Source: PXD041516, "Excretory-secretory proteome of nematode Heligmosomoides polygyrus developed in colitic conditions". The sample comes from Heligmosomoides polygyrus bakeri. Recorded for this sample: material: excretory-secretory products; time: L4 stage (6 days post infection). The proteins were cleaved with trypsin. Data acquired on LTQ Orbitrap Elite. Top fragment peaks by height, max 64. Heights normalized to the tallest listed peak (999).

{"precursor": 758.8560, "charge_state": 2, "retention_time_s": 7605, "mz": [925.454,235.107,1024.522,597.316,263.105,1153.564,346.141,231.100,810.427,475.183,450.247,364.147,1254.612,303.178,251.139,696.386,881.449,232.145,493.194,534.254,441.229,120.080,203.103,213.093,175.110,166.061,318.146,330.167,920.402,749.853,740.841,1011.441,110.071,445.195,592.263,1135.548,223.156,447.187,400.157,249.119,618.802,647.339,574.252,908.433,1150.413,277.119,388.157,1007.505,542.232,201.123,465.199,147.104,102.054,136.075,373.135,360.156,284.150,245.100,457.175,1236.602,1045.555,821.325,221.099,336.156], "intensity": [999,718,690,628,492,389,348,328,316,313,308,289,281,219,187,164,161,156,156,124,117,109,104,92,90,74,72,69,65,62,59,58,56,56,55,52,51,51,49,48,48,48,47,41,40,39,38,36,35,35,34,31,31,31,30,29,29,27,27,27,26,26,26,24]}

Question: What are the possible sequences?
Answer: DFTEVDNVFFAGR, probability 99%

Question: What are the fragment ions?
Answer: imm(E) (102.054), imm(F) (120.080), a2 (235.107), b2 (263.105), y3 (303.178), TEV internal (330.167), a3 (336.156), b3-H2O (346.141), b3 (364.147), TEVD internal (445.195), y4 (450.247), a4 (465.199), b4-H2O (475.183), b4 (493.194), b5-H2O (574.252), b5 (592.263), y5 (597.316), y11-H2O++ (618.802), y6 (696.386), parent-H2O++ (749.853), y7 (810.427), b7 (821.325), y8-NH3 (908.433), b8 (920.402), y8 (925.454), y9-NH3 (1007.505), y9 (1024.522), y10-H2O (1135.548), y10 (1153.564), y11-H2O (1236.602), y11 (1254.612)

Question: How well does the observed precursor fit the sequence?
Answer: The error is -1.3 ppm relative to the theoretical m/z of 758.8570.

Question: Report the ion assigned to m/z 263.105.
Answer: The ion b2 gives the peak at m/z 263.105; it corresponds to the first 2 residues (DF), charge 1+.